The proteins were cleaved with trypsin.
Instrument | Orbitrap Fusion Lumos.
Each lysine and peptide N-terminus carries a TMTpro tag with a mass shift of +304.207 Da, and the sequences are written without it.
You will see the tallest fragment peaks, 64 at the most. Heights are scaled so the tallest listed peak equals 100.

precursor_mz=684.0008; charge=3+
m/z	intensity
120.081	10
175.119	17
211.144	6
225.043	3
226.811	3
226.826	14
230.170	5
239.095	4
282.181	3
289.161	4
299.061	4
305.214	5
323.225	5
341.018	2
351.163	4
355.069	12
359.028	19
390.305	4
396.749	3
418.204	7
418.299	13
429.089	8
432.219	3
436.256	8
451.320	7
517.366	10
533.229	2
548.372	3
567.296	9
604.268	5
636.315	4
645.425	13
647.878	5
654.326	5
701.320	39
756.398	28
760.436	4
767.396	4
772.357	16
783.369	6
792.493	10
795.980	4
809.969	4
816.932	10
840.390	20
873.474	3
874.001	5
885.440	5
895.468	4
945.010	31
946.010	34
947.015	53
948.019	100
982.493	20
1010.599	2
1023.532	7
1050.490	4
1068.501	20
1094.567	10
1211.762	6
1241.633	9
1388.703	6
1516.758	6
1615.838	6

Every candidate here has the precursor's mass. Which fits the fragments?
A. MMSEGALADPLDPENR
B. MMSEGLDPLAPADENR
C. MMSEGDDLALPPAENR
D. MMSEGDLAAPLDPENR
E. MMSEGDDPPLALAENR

B

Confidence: confident
Matched peaks:
- 175.12: y1
- 289.16: y2
- 418.20: y3
- 533.23: y4
- 604.27: y5
- 701.32: y6
- 351.16: y6²⁺
- 772.36: y7
- 885.44: y8
- 982.49: y9
- 436.26: b1
- 567.30: b2
- 654.33: b3
- 783.37: b4
- 840.39: b5
- 1068.50: b7
- 636.32: b3-H2O
- 1050.49: b7-H2O
- 282.18: int. PLA
- 305.21: cleaved tag
Probably mixed in: IVQFFAQRPQVQER [z=3] - y3 432.22, b2 517.37, b3 645.43, y6 756.40, b4 792.49, b6 1010.60